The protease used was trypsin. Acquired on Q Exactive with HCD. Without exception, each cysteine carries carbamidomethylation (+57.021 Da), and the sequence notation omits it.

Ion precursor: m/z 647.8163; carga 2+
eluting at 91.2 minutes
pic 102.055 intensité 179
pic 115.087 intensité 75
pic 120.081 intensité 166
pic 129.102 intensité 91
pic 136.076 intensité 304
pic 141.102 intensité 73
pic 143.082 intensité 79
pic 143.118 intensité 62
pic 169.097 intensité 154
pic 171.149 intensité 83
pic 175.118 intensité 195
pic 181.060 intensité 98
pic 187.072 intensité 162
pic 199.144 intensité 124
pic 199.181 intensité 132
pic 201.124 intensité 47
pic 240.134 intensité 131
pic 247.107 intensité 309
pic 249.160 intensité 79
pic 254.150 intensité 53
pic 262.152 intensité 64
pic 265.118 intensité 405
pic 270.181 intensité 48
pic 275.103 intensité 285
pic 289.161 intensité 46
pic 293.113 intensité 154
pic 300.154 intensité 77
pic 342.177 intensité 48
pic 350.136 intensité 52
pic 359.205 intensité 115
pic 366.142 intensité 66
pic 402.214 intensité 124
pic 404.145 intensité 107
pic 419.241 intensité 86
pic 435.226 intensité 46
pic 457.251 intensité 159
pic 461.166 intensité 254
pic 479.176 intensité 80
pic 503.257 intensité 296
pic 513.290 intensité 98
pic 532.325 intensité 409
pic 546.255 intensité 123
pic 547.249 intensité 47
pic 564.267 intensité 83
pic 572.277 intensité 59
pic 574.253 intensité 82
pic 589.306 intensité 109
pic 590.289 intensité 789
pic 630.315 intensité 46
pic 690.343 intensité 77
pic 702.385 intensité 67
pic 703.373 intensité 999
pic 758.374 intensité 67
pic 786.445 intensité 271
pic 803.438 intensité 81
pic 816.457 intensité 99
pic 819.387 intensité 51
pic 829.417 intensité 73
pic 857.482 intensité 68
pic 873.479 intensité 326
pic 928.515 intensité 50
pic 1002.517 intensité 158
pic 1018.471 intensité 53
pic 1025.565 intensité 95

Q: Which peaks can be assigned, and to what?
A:
  175.118 y1 +R
  262.152 y2 +S
  359.205 y3 +P
  503.257 y5 +GS
  590.289 y6 +S
  703.373 y7 +I
  816.457 y8 +I
  873.479 y9 +G
  1002.517 y10 +E
  293.113 b2 +EY
  479.176 b4 +EG
  342.177 y3-NH3
  572.277 y6-H2O
  275.103 b2-H2O
  404.145 b3-H2O
  461.166 b4-H2O
  574.253 b5-H2O
  102.055 a1
  265.118 a2
  187.072 int EG
  201.124 int IS
  300.154 int EGI
  350.136 int YEG
  136.076 imm. Y

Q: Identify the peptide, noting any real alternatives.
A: EYEGIISGSPSR [near certain, 99%]
Likely also present: FSEETLSNVGGR/2 at m/z 648.32, with y3 289.161, y6 589.306, y7 702.385, y8 803.438